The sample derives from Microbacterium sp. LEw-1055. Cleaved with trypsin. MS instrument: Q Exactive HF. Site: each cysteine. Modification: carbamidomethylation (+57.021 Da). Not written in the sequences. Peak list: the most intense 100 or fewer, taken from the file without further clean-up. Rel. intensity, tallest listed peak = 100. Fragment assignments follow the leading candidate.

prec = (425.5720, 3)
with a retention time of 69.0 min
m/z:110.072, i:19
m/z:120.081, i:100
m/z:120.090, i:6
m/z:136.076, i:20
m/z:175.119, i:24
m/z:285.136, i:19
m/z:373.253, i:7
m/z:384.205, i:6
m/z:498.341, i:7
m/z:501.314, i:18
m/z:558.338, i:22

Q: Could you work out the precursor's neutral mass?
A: 1273.694 Da, which is the difference m/z − 1.00728 multiplied by 3.

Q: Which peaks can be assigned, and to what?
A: 175.119: y1 +R; 373.253: y3 +VV; 501.314: y5 +GA; 558.338: y6 +G; 285.136: b2 +HF; 384.205: b3 +V; 110.072: Imm-H; 120.081: Imm-F

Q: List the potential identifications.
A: HFVVSFGGAVVR 0.98